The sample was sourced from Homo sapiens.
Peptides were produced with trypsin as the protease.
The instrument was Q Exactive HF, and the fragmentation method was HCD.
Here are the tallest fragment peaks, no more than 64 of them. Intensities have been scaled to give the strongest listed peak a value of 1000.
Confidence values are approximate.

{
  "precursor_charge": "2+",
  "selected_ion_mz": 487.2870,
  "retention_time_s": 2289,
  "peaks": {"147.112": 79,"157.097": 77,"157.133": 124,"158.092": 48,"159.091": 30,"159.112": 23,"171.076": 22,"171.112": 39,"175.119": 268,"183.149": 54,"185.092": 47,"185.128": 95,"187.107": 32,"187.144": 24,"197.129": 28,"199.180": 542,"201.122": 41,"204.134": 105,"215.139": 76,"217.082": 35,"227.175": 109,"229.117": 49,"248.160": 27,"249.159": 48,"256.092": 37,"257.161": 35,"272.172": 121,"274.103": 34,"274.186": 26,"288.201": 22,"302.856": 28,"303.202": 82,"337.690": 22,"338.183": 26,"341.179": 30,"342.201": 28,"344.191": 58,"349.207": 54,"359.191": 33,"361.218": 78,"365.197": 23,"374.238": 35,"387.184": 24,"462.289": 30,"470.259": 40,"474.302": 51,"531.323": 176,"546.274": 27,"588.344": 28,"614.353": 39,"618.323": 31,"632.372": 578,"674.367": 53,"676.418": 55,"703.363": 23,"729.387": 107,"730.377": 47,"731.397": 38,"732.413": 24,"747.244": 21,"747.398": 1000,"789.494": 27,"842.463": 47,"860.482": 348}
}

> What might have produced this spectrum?
ILDTGISVR
How sure: 99%
Other possibilities: none in contention

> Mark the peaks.
y(1): 175.119
y(2): 274.186
y(3): 361.218
y(4): 474.302
y(5): 531.323
y(6): 632.372
y(7): 747.398
y(8): 860.482
b(2): 227.175
b(3): 342.201
y(1)-NH3: 158.092
y(2)-NH3: 257.161
y(3)-NH3: 344.191
y(7)-H2O: 729.387
y(7)-NH3: 730.377
y(7)-H2O^2: 365.197
y(8)-H2O: 842.463
a(2): 199.180
internal SV-CO: 159.112
internal GI: 171.112
internal SV: 187.107
internal IS: 201.122
internal DT: 217.082
internal LD: 229.117
internal DTG-H2O: 256.092
internal DTG: 274.103
internal TGIS: 359.191
internal LDTG: 387.184

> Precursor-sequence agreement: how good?
Taking 487.2875 as the calculated m/z, the error equals -1.0 ppm.

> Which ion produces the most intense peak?
The peak at m/z 747.398 comes from y(7), that is, the last 7 residues (DTGISVR), charge 1+.

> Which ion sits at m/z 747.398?
That peak, m/z 747.398, is y(7): the last 7 residues (DTGISVR), charge 1+.

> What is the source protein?
Nipped-B-like protein (NIPBL, Q6KC79), residues 1857 to 1865.